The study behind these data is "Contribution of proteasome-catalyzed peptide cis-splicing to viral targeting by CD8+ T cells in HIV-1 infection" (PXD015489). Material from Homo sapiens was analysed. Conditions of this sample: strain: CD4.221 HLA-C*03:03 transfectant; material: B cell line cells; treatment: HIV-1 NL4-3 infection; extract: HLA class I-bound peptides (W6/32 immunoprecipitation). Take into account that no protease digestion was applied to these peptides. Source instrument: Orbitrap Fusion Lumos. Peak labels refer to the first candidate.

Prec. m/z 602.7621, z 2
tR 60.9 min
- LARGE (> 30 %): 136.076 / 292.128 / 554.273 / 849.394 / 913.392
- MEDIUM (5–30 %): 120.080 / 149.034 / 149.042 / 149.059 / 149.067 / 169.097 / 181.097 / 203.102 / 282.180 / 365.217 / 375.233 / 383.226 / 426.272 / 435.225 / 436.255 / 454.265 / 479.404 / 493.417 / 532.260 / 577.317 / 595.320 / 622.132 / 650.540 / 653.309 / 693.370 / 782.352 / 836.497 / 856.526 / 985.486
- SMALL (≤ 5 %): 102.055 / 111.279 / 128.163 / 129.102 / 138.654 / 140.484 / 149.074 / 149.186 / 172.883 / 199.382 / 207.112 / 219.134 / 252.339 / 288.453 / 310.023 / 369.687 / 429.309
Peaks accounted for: 219.134 -> y2, 375.233 -> y3, 653.309 -> y5, 782.352 -> y6, 913.392 -> y7, 292.128 -> b2, 849.394 -> y7-CH4SO, 102.055 -> imm. E, 136.076 -> imm. Y
Peptide: YQMEMM[Oxidation]RSL, tentative, 50%; or YQMEM[Oxidation]MRSL, tentative, 50%
Protein match: Eukaryotic translation initiation factor 3 subunit H (EIF3H, O15372)
Organism: Homo sapiens